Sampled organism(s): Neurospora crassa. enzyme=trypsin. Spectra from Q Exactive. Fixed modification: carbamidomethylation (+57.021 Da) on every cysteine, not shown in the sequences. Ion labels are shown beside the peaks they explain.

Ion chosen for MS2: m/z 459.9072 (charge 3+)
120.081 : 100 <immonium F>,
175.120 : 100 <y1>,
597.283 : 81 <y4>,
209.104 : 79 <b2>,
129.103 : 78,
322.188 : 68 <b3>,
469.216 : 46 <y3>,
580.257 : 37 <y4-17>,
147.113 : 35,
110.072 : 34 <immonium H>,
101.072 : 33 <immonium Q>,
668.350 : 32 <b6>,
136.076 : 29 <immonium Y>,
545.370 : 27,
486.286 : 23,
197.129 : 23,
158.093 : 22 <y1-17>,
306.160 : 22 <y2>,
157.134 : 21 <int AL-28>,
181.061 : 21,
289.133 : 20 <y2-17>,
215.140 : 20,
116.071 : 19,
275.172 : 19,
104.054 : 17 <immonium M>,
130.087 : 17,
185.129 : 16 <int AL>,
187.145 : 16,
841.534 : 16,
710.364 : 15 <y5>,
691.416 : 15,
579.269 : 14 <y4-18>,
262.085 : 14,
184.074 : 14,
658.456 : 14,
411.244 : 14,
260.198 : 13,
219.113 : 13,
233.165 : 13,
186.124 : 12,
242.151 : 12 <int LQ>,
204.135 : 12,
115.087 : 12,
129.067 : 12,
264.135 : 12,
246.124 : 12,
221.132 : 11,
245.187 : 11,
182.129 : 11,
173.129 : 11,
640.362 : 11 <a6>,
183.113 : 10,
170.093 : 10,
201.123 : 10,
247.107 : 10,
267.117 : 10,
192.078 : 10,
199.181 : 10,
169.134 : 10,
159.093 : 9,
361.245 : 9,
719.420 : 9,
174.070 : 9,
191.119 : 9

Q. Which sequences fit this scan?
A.
* AHIFQALQYMR, 0.99

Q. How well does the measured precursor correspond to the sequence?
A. Error -1.9 ppm vs. calculated m/z 459.9081.